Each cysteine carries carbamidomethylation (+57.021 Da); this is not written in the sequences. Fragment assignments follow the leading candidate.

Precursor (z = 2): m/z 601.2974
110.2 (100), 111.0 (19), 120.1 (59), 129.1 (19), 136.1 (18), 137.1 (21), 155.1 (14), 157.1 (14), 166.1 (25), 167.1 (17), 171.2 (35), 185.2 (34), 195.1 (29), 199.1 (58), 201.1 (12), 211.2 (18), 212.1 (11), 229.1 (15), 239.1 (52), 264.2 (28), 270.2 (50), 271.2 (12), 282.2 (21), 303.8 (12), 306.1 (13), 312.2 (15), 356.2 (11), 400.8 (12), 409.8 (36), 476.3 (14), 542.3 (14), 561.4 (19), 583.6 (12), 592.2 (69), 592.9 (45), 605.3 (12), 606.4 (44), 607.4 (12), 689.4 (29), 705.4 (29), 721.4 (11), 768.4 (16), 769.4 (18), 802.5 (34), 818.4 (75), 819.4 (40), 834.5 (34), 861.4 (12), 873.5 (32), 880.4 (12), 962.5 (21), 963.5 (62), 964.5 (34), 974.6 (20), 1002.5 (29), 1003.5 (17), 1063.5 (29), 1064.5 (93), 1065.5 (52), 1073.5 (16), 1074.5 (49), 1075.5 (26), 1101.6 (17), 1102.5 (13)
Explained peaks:
  185.2 y1
  282.2 y2
  542.3 y4
  705.4 y5
  834.5 y6
  963.5 y7
  1064.5 y8
  239.1 b2
  264.2 y2-H2O
  211.2 a2
  592.2 precursor-H2O²⁺
  120.1 imm. F
  136.1 imm. Y
  964.5 y7 isotope
  1065.5 y8 isotope
Peptide call: HTEEYFLPR(+10)
Posterior probability: 0.99
Chemical formula: C49[13C]6H78N10[15N]4O16; Calculated mass: 1200.5803 Da; Mass error: -0.0 ppm; Share of listed intensity explained: 34%; Protein: Glutamine-dependent NAD(+) synthetase (NADSYN1, Q6IA69); Organism: Homo sapiens; Observed mass: 1200.580 Da; Order not shown by the fragments: F6-L7

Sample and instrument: The sample was prepared from Homo sapiens. Instrument used: Orbitrap Fusion. Fragment masses are of low resolution, good to about 0.5 m/z.